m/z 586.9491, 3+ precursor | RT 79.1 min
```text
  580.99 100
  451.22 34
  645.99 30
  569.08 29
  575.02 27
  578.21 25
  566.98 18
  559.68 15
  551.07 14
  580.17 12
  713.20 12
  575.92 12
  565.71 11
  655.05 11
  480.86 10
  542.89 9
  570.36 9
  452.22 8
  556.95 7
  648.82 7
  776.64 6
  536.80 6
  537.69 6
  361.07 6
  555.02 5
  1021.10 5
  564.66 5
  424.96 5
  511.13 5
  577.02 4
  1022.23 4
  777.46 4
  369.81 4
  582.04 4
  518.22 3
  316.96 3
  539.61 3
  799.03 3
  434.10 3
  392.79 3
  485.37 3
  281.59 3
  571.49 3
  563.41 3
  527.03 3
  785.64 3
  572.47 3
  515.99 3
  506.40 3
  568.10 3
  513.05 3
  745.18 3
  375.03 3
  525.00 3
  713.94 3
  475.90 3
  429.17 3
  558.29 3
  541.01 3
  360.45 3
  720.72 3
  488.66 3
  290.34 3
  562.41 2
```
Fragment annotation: y1 +K(tmtpro) = 451.22, y11²⁺ = 785.64, b6 = 745.18, b11²⁺ = 655.05, b11-H2O²⁺ = 645.99, y2 or b5-H2O = 580.17, precursor-H2O³⁺ = 580.99, y1 M+1 = 452.22
Leading candidate: (ac)-M(ox)EAAHFFEGTEK(tmtpro)
Confidence: 0.98
Chemical formula: C72[13C]7H116N16[15N]2O25S
Monoisotopic mass: 1757.8255 Da
Error: -0.0 ppm
Matched intensity: 36%
Cleavages seen: 3 of 11
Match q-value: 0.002
From protein: S-adenosylmethionine decarboxylase proenzyme (AMD1, P17707)
Protein positions: 1-12
Neutral mass: 1757.825 Da
Order not shown by the fragments: E2-F6, F7-E11

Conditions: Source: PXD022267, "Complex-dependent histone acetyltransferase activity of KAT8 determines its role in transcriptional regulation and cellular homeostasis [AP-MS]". This one is from Homo sapiens. Anti-FLAG M2 immunoprecipitation from THP-1 lysates, on-bead LysC/trypsin digestion, TMTpro 16-plex labelling, high-pH reversed-phase fractionation into superfractions; nanoAcquity UPLC, 50 cm EasySpray column, Orbitrap Fusion Lumos SPS-MS3. Experimental condition: strain: THP-1; material: cells, anti-FLAG immunoprecipitate; treatment: anti-FLAG pull-down; mixed bait: parental, FLAG-KANSL2, FLAG-KANSL3, FLAG-KAT8. Enzymatic digestion was performed using trypsin. Fragmentation: CID; instrument: Orbitrap Fusion Lumos. Expect fragment mass errors of up to 0.5 m/z.